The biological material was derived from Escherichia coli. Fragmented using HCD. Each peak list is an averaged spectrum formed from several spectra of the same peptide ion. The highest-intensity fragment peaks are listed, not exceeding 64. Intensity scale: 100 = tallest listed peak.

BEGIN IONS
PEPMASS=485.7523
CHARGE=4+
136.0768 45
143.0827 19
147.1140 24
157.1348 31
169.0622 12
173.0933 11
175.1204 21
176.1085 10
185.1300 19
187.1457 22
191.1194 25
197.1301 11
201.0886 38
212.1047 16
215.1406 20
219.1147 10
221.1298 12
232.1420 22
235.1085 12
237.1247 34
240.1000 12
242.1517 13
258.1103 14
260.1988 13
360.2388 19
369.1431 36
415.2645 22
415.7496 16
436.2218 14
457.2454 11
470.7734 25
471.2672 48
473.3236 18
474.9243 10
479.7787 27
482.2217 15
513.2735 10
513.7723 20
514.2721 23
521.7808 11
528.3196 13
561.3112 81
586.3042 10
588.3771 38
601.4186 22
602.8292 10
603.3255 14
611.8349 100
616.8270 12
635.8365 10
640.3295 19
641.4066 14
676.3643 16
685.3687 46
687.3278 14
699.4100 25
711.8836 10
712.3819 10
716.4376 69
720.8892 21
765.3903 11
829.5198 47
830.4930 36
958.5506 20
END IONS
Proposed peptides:
- EGAELAFTYQNDKLKGR | 0.99
Molecular formula: C85H134N24O28
Matched intensity: 58%
Source protein: Enoyl-[acyl-carrier-protein] reductase [NADH] FabI (fabI, P0AEK4)
Protein's organism: Escherichia coli
Fragment annotation: 136.0768: imm(Y), 157.1348: internal LA-CO, 169.0622: b2-H2O, 173.0933: internal AE-CO, 175.1204: y1, 185.1300: internal LA, 191.1194: internal AF-CO, 201.0886: internal AE, 219.1147: internal AF, 232.1420: y2, 240.1000: b3-H2O, 258.1103: b3, 360.2388: y3, 369.1431: b4-H2O, 415.7496: y7(2+), 457.2454: y11(3+), 470.7734: y8-H2O(2+), 471.2672: y8-NH3(2+), 473.3236: y4, 479.7787: y8(2+), 561.3112: y9(2+), 601.4186: y5, 602.8292: y10-H2O(2+), 603.3255: y10-NH3(2+), 611.8349: y10(2+), 676.3643: y11-H2O(2+), 685.3687: y11(2+), 711.8836: y12-H2O(2+), 712.3819: y12-NH3(2+), 720.8892: y12(2+), 830.4930: y7, 958.5506: y8